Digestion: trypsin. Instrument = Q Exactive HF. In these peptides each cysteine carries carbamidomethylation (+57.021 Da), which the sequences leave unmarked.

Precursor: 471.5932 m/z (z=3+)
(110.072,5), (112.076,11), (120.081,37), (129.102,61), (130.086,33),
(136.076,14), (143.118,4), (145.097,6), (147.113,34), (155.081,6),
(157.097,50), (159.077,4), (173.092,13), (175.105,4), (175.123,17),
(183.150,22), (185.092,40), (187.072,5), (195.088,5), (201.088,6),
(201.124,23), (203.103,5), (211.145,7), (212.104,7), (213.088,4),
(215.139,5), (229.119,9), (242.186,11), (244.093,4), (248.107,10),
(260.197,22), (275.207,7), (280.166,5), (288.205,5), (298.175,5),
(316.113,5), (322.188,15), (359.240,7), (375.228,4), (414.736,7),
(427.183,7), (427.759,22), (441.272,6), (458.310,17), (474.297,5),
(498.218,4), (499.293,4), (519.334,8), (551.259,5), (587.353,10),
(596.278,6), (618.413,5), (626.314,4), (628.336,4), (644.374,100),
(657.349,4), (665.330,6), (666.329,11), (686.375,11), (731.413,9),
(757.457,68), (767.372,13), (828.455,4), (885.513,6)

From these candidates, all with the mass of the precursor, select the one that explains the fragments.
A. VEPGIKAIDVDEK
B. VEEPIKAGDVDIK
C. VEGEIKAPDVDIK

Result: C, VEGEIKAPDVDIK.

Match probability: 0.99
Ions assigned: {"147.11": "y1", "260.20": "y2", "375.23": "y3", "474.30": "y4", "686.38": "y6", "885.51": "y8", "657.35": "y12(2+)", "229.12": "b2", "129.10": "y1-18", "130.09": "y1-17", "242.19": "y2-18", "201.12": "a2"}